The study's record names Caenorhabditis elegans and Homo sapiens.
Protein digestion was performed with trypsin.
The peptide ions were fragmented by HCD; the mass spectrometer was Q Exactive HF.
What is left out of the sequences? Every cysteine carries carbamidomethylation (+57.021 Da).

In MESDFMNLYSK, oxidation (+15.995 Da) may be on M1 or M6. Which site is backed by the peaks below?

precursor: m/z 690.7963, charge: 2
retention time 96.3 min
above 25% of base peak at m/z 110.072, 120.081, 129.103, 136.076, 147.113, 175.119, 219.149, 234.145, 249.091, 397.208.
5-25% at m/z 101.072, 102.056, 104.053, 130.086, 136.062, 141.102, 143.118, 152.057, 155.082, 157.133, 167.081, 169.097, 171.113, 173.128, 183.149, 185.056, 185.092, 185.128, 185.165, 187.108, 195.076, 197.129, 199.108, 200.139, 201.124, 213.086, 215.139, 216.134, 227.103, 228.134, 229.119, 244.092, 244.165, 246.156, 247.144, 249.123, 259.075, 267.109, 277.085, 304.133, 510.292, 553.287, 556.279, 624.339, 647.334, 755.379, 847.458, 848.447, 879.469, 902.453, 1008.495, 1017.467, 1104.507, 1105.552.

A modification at M1 accounts for b2 at 277.085, y6 at 755.379 and y9 at 1104.507, whereas one at M6 does not. The site of modification is M1; the peptide is M(+15.99)ESDFMNLYSK.

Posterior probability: 0.99
Fragment annotation:
ion	m/z
imm(F)	120.081
y1	147.113
imm(Y)	136.076
a2	249.091
y1-H2O	129.103
y2	234.145
y3	397.208
y1-NH3	130.086
b2	277.085
y9	1104.507
b2-H2O	259.075
y6	755.379
y5	624.339
b2-CH4SO	213.086
imm(E)	102.056
y2-H2O	216.134
y7	902.453
imm(M)	104.053
y4	510.292
int. NL	228.134
int. NL-CO	200.139
y8	1017.467